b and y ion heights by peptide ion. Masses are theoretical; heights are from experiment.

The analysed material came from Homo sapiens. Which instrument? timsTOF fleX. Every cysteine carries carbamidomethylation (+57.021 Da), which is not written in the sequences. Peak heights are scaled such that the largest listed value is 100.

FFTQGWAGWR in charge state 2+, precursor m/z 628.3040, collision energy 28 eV
489.257 81 = y4+
675.336 42 = y5+
732.358 92 = y6+
860.416 81 = y7+
961.464 100 = y8+
1108.532 94 = y9+

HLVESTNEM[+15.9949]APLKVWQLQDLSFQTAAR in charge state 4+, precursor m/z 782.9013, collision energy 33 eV
317.193 47 = y3+
350.219 48 = b3+
390.704 69 = y7++
418.241 32 = y4+
455.717 17 = b8++
479.261 47 = b4+
529.235 55 = b9++
546.299 19 = y5+
564.753 39 = b10++
566.293 54 = b5+
667.341 19 = b6+
693.368 54 = y6+
780.400 52 = y7+
781.384 40 = b7+
782.399 69 = y13++
783.403 100 = b14++
876.443 36 = b15++
893.484 13 = y8+
910.427 36 = b8+
940.472 20 = b16++
1001.049 55 = y17++
1008.511 17 = y9+
1061.043 22 = b18++
1110.086 21 = y19++
1118.557 10 = b19++
1136.569 12 = y10+
1175.099 37 = b20++
1249.654 8 = y11+

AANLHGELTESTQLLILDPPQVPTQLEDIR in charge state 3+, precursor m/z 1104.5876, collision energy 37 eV
696.878 55 = y12++
754.391 83 = y13++
810.933 79 = y14++
846.452 69 = b16++
902.994 75 = b17++
960.507 97 = b18++
1009.034 100 = b19++

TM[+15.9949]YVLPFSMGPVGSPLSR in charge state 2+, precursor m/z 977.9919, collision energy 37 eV
412.154 58 = b3+
511.222 30 = b4+
559.320 37 = y5+
616.341 63 = y6+
624.306 36 = b5+
868.427 100 = b7+
1087.556 86 = y11+
1331.678 37 = y13+